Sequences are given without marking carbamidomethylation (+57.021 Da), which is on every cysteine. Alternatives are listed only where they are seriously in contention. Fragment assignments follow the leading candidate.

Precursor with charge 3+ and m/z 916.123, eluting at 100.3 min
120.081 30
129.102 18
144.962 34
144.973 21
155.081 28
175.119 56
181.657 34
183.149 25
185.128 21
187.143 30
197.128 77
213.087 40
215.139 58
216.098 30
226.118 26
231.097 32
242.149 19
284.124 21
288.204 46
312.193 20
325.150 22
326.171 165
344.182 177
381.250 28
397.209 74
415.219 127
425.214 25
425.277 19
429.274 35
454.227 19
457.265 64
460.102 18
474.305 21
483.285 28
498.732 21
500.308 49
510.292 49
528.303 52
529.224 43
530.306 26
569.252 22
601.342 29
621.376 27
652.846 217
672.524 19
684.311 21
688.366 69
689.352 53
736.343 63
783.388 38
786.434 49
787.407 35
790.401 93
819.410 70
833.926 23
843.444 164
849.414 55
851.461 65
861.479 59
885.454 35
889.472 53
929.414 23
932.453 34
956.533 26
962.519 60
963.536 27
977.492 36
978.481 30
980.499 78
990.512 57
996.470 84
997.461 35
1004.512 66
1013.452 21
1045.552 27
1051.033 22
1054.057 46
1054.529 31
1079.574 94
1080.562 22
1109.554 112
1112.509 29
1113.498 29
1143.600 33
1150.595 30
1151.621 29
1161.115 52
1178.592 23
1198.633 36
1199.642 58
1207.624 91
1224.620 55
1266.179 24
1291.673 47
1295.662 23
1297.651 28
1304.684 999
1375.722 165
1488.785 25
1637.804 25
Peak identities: 120.081: imm. F, 175.119: y1, 288.204: y2, 425.214: b9++, 498.732: b10++, 736.343: b8, 819.410: y16++, 849.414: b9, 861.479: y8, 932.453: b10-CH4SO, 962.519: y9, 996.470: b10, 1109.554: b11, 1224.620: y11, 1295.662: y12, 1637.804: y16
Top candidate: AHGQDGGLLM(+15.99)IPGSTADFTGTTLNSLR
How sure: 90%
Other candidates: none
Explained intensity: 14%; Bonds covered: 10 of 26; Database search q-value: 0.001; Measured neutral mass: 2745.347 Da; Order taken from the database: A1-L8, P12-T15, D17-F18, G20-S25
Likely also present: LTEIAPGAVETEFSLVR [z=2] - 215.139: b2, 344.182: b3, 457.265: b4, 474.305: y4, 528.303: b5, 621.376: y5, 851.461: y7, 980.499: y8, 1079.574: y9, 1207.624: y11, 1304.684: y12, 1375.722: y13

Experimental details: Source species: Mycobacterium tuberculosis H37Rv. The study uses induction of the ribosome-stalling toxin VapC4 in Mycobacterium tuberculosis to find newly synthesized proteins and help annotate open reading frames. A vapC4 expression plasmid was induced (or not) with anhydrotetracycline in a parental strain and a vapBC4 deletion strain, and nascent proteins were labelled and enriched. Proteolysis: trypsin. Spectra were acquired on Orbitrap Eclipse.